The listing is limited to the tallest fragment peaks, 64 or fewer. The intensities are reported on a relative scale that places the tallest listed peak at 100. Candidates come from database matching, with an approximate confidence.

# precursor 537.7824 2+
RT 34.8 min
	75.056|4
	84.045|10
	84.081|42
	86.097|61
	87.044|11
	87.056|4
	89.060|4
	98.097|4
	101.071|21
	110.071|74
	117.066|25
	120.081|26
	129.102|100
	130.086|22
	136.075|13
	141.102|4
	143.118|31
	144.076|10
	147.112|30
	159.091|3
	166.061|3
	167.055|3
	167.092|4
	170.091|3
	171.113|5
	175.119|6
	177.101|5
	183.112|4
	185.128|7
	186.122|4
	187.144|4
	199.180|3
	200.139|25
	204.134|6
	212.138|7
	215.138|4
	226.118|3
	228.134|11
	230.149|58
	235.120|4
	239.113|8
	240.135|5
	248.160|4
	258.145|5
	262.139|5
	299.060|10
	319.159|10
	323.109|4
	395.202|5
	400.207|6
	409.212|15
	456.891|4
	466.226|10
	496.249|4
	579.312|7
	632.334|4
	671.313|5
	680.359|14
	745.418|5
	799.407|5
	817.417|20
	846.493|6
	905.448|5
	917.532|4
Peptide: (cam)-SLHTLFGDK
P(correct): 70%
Other possibilities: anything else (confidence 30%)
Precursor neutral mass: 1073.550 Da
Ions assigned:
	75.056|4 <unknown>
	84.045|10 <unknown>
	84.081|42 <Imm-K-NH3>
	86.097|61 <Imm-L/I>
	87.044|11 <unknown>
	87.056|4 <unknown>
	89.060|4 <unknown>
	98.097|4 <unknown>
	101.071|21 <unknown>
	110.071|74 <Imm-H>
	117.066|25 <a1+>
	120.081|26 <Imm-F>
	129.102|100 <y1-H2O+>
	130.086|22 <y1-NH3+>
	136.075|13 <unknown>
	141.102|4 <unknown>
	143.118|31 <unknown>
	144.076|10 <unknown>
	147.112|30 <y1+>
	159.091|3 <unknown>
	166.061|3 <unknown>
	167.055|3 <unknown>
	167.092|4 <unknown>
	170.091|3 <unknown>
	171.113|5 <unknown>
	175.119|6 <unknown>
	177.101|5 <unknown>
	183.112|4 <unknown>
	185.128|7 <unknown>
	186.122|4 <unknown>
	187.144|4 <internal TL-CO>
	199.180|3 <unknown>
	200.139|25 <unknown>
	204.134|6 <unknown>
	212.138|7 <unknown>
	215.138|4 <internal TL>
	226.118|3 <unknown>
	228.134|11 <unknown>
	230.149|58 <a2+>
	235.120|4 <unknown>
	239.113|8 <internal HT>
	240.135|5 <b2-H2O+>
	248.160|4 <unknown>
	258.145|5 <b2+>
	262.139|5 <y2+>
	299.060|10 <unknown>
	319.159|10 <y3+>
	323.109|4 <unknown>
	395.202|5 <b3+>
	400.207|6 <y7-H2O++>
	409.212|15 <y7++>
	456.891|4 <unknown>
	466.226|10 <y4+>
	496.249|4 <b4+>
	579.312|7 <y5+>
	632.334|4 <unknown>
	671.313|5 <unknown>
	680.359|14 <y6+>
	745.418|5 <unknown>
	799.407|5 <y7-H2O+>
	817.417|20 <y7+>
	846.493|6 <unknown>
	905.448|5 <unknown>
	917.532|4 <unknown>

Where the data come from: Proteins were subjected to digestion with trypsin. Note that fragmentation was by HCD.